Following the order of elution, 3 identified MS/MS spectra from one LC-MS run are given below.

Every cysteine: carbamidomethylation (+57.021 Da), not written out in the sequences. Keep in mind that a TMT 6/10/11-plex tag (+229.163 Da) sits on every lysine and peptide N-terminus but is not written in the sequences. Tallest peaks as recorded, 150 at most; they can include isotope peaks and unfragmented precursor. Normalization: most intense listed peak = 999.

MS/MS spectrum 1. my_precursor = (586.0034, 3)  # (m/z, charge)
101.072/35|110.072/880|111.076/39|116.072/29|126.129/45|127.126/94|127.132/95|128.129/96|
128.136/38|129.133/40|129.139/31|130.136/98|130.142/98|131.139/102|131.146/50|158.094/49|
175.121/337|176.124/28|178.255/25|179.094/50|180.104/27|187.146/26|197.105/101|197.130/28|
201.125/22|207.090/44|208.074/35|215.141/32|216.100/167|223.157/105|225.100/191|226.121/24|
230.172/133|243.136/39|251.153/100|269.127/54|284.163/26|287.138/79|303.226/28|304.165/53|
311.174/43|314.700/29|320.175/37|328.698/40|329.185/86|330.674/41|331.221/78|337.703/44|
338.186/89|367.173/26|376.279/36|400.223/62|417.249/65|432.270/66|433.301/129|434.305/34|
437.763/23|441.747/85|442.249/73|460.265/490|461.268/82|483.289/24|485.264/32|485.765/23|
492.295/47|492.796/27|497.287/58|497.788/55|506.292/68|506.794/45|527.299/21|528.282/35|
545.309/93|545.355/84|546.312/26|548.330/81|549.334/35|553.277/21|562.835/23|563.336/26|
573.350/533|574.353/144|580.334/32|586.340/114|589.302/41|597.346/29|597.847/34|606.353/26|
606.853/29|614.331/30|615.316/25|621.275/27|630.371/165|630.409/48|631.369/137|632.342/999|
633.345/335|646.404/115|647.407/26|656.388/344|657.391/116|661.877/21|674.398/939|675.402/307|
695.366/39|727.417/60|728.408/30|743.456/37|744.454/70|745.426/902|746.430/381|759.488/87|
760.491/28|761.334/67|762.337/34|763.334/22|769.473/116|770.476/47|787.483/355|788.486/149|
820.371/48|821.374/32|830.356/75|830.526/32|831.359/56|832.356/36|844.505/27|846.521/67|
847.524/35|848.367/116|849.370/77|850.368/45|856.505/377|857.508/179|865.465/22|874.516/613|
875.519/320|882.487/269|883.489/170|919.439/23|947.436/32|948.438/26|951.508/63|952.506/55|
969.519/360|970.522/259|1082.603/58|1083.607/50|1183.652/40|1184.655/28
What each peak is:
175.121,y1
304.165,y2
417.249,y3
545.309,y4
632.342,y5
745.426,y6
882.487,y7
441.747,y7^2
969.519,y8
485.264,y8^2
1082.603,y9
1183.652,y10
331.221,b1
460.265,b2
573.350,b3
674.398,b4
787.483,b5
874.516,b6
506.292,b7^2
562.835,b8^2
606.353,b9^2
158.094,y1-NH3
287.138,y2-NH3
400.223,y3-NH3
527.299,y4-H2O
528.282,y4-NH3
614.331,y5-H2O
615.316,y5-NH3
727.417,y6-H2O
728.408,y6-NH3
865.465,y7-NH3
951.508,y8-H2O
656.388,b4-H2O
769.473,b5-H2O
856.505,b6-H2O
497.287,b7-H2O^2
597.346,b9-H2O^2
303.226,a1
432.270,a2
545.355,a3
646.404,a4
759.488,a5
846.521,a6
580.334,prec-NH3^3
187.146,internal LT-CO
197.105,internal SH-CO
197.130,internal LT-H2O
201.125,internal IS
207.090,internal SH-H2O
215.141,internal LT
216.100,internal SQ
223.157,internal HL-CO
225.100,internal SH
243.136,internal EL
251.153,internal HL
311.174,internal LSQ-H2O
320.175,internal ISH-H2O
329.185,internal LSQ
338.186,internal ISH
101.072,Q immonium
110.072,H immonium
230.172,tag ion
126.129,tag reporter
127.126,tag reporter
127.132,tag reporter
128.129,tag reporter
128.136,tag reporter
129.133,tag reporter
129.139,tag reporter
130.136,tag reporter
130.142,tag reporter
131.139,tag reporter
131.146,tag reporter
111.076,H immonium 13C
176.124,y1 13C
442.249,y7^2 13C
461.268,b2 13C
485.765,y8^2 13C
497.788,b7-H2O^2 13C
506.794,b7^2 13C
546.312,y4 13C
563.336,b8^2 13C
574.353,b3 13C
597.847,b9-H2O^2 13C
606.853,b9^2 13C
633.345,y5 13C
647.407,a4 13C
657.391,b4-H2O 13C
675.402,b4 13C
746.430,y6 13C
760.491,a5 13C
770.476,b5-H2O 13C
788.486,b5 13C
847.524,a6 13C
857.508,b6-H2O 13C
875.519,b6 13C
883.489,y7 13C
952.506,y8-H2O 13C
970.522,y8 13C
1083.607,y9 13C
1184.655,y10 13C
Best hit: TELTISHLSQIER, very high, 99%
Modifications: only the fixed ones; Matched intensity: 86%; From protein: Transcriptional regulator, XRE family (Dhaf_1035, B8FZM1)

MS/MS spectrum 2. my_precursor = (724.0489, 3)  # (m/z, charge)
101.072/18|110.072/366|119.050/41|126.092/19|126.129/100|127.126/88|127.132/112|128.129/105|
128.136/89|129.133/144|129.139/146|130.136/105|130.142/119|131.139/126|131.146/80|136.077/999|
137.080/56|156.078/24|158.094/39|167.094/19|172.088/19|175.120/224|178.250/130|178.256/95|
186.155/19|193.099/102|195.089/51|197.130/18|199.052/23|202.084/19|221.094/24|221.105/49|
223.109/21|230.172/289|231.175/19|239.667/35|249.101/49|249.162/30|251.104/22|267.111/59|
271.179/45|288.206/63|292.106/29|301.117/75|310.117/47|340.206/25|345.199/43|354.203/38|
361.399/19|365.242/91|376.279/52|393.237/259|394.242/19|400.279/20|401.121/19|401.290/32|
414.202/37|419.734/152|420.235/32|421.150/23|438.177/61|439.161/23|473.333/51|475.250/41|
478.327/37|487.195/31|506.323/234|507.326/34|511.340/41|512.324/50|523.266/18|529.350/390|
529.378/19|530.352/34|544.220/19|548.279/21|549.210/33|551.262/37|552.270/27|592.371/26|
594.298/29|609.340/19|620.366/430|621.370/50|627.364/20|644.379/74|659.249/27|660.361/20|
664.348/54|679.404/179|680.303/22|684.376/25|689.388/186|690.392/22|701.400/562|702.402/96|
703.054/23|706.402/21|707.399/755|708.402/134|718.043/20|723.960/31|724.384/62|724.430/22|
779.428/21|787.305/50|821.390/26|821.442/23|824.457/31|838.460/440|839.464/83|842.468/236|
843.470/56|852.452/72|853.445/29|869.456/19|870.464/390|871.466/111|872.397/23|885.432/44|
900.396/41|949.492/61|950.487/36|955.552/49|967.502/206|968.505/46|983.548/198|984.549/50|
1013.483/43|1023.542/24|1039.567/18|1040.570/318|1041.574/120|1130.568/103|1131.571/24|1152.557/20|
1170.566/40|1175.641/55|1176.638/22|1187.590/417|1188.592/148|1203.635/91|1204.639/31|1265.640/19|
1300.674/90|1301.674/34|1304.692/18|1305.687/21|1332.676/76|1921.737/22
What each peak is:
175.120,y1
288.206,y2
401.290,y3
529.350,y4
644.379,y5
701.400,y6
838.460,y7
419.734,y7^2
967.502,y8
1130.568,y9
1187.590,y10
594.298,y10^2
1300.674,y11
393.237,b1
506.323,b2
620.366,b3
707.399,b4
870.464,b5
983.548,b6
1040.570,b7
1203.635,b8
1332.676,b9
821.390,b12^2
885.432,b13^2
158.094,y1-NH3
271.179,y2-NH3
511.340,y4-H2O
512.324,y4-NH3
684.376,y6-NH3
949.492,y8-H2O
475.250,y8-H2O^2
1170.566,y10-NH3
689.388,b4-H2O
852.452,b5-H2O
1023.542,b7-NH3
365.242,a1
478.327,a2
592.371,a3
679.404,a4
842.468,a5
955.552,a6
1175.641,a8
718.043,prec-H2O^3
167.094,internal HG-CO
193.099,internal GY-CO
195.089,internal HG
202.084,internal NS
221.094,internal GY
223.109,internal SY-CO
249.101,internal EH-H2O
251.104,internal SY
267.111,internal EH
301.117,internal GDQ
310.117,internal HGD
414.202,internal GDQL
438.177,internal HGDQ
439.161,internal EHGD
487.195,internal GYEH
101.072,Q immonium
110.072,H immonium
136.077,Y immonium
230.172,tag ion
126.129,tag reporter
127.126,tag reporter
127.132,tag reporter
128.129,tag reporter
128.136,tag reporter
129.133,tag reporter
129.139,tag reporter
130.136,tag reporter
130.142,tag reporter
131.139,tag reporter
131.146,tag reporter
137.080,Y immonium 13C
231.175,tag ion 13C
394.242,b1 13C
420.235,y7^2 13C
507.326,b2 13C
530.352,y4 13C
621.370,b3 13C
690.392,b4-H2O 13C
702.402,y6 13C
708.402,b4 13C
839.464,y7 13C
843.470,a5 13C
871.466,b5 13C
950.487,y8-H2O 13C
968.505,y8 13C
984.549,b6 13C
1041.574,b7 13C
1131.571,y9 13C
1176.638,a8 13C
1188.592,y10 13C
1204.639,b8 13C
1301.674,y11 13C
Best hit: YINSYLGYEHGDQLLR, very high, 99%
Modifications: only the fixed ones; Matched intensity: 87%; From protein: Diguanylate cyclase/phosphodiesterase with PAS/PAC sensor(S) (Dhaf_4544, B8FWP7)

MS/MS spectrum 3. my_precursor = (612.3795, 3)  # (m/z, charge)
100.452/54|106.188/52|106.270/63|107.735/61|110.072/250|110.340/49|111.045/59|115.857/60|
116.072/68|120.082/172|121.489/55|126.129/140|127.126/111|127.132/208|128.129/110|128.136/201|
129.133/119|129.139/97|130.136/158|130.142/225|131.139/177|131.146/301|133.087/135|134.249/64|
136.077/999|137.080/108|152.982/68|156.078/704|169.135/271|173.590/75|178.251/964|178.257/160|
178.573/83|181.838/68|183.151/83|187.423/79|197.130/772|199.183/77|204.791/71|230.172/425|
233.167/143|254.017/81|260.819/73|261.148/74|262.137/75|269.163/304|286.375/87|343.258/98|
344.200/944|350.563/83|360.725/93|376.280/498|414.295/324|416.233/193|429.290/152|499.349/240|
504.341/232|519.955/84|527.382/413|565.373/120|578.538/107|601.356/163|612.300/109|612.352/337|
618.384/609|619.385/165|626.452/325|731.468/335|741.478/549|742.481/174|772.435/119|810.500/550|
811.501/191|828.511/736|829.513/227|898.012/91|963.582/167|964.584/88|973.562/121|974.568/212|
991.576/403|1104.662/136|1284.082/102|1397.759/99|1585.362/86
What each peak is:
376.280,y1
504.341,y2
618.384,y3
731.468,y4
343.258,b1
414.295,b2
527.382,b3
626.452,b4
741.478,b5
828.511,b6
991.576,b7
1104.662,b8
601.356,y3-NH3
810.500,b6-H2O
973.562,b7-H2O
963.582,a7
136.077,Y immonium
230.172,tag ion
126.129,tag reporter
127.126,tag reporter
127.132,tag reporter
128.129,tag reporter
128.136,tag reporter
129.133,tag reporter
129.139,tag reporter
130.136,tag reporter
130.142,tag reporter
131.139,tag reporter
131.146,tag reporter
137.080,Y immonium 13C
619.385,y3 13C
742.481,b5 13C
811.501,b6-H2O 13C
829.513,b6 13C
964.584,a7 13C
Best hit: IALVDSYLLNQK, very high, 99%
Modifications: only the fixed ones; Matched intensity: 53%; From protein: Putative gluconeogenesis factor (Dhaf_4721, B8FXW5)

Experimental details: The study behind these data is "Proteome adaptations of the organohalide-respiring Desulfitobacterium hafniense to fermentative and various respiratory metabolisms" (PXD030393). In terms of species, the sample is from Desulfitobacterium hafniense DCB-2. Experimental condition: strain: DCB-2; material: cells; extract: OFF-Gel peptide fraction; fraction: 05. Digested with trypsin. Measured on Orbitrap Fusion Lumos (HCD).